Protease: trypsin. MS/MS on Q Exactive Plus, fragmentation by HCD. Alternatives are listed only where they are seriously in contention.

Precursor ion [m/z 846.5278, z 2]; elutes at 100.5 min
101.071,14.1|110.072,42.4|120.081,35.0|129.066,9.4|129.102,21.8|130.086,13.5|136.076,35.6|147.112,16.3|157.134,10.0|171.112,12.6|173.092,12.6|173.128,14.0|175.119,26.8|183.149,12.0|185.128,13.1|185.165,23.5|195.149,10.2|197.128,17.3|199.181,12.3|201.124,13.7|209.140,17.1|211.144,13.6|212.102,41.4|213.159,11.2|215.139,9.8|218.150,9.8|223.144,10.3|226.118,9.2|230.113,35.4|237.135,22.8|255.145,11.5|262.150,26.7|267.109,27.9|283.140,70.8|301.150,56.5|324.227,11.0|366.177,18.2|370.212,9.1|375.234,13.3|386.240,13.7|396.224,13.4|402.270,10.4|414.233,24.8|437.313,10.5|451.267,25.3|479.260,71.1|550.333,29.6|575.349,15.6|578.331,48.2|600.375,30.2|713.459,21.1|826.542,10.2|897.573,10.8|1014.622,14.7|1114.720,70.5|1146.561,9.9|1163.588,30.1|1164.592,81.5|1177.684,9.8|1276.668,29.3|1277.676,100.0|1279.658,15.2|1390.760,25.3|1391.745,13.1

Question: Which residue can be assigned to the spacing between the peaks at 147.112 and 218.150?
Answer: The difference is 71.038, which corresponds to alanine (A), residue mass 71.037.

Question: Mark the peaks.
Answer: 147.11 (y1 +K), 218.15 (y2 +A), 402.27 (y4 +LA), 1114.72 (y10), 213.16 (b2 +VL), 479.26 (b4 +EH), 578.33 (b5 +V), 1177.68 (b10), 129.10 (y1-H2O), 130.09 (y1-NH3), 201.12 (y2-NH3), 195.15 (b2-H2O), 185.17 (a2), 451.27 (a4), 550.33 (a5), 324.23 (internal-PLL), 366.18 (internal-EHV), 437.31 (internal-PLLL), 600.38 (internal-PLLLY), 713.46 (internal-PLLLYI), 110.07 (imm(H)), 136.08 (imm(Y))

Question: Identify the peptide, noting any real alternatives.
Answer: VLEHVPLLLYILAAK
Posterior probability: 0.99

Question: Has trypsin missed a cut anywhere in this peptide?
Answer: Zero.